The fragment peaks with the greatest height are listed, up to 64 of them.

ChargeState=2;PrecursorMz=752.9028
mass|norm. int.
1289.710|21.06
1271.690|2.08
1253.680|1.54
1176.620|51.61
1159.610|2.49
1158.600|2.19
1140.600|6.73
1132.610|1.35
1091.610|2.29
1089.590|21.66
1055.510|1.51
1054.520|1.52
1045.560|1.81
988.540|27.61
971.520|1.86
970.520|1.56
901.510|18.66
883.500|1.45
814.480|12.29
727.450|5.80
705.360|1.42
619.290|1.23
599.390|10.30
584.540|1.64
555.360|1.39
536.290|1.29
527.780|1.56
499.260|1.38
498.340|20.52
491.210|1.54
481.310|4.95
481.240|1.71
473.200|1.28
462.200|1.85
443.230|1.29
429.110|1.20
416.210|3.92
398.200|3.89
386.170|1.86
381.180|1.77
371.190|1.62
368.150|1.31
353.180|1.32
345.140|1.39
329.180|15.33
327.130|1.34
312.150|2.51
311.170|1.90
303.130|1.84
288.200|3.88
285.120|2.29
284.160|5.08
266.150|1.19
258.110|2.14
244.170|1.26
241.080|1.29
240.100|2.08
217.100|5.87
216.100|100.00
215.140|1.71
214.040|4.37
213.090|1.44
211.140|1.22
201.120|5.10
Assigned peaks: 288.200 y(2), 498.340 y(4), 599.390 y(5), 727.450 y(6), 814.480 y(7), 901.510 y(8), 988.540 y(9), 1089.590 y(10), 1176.620 y(11), 1289.710 y(12), 216.100 b(2), 329.180 b(3), 416.210 b(4), 481.310 y(4)-17, 883.500 y(8)-18, 970.520 y(9)-18, 971.520 y(9)-17, 536.290 y(10)-18^2, 1158.600 y(11)-18, 1159.610 y(11)-17, 1271.690 y(12)-18, 311.170 b(3)-18, 312.150 b(3)-17, 398.200 b(4)-18, 499.260 b(5)-18, 285.120 SSQ-18 internal, 303.130 SSQ internal
Ranking: {"SQISTSSSQTPLLR": "99%"}
Modifications: none | Theoretical neutral mass: 1503.7893 Da | Cleavages seen: 10 of 13 | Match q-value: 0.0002 | From protein: Heme oxygenase 1 (Hmox1, P06762) | Protein positions: 257-270 | Order not fixed by the main ion series: S1-Q2, P11-L12, L13-R14

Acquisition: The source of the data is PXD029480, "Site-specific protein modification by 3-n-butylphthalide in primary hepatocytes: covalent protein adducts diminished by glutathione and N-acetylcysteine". The sample is from Rattus norvegicus. The proteins underwent trypsin digestion. These spectra were measured on Q Exactive HF-X.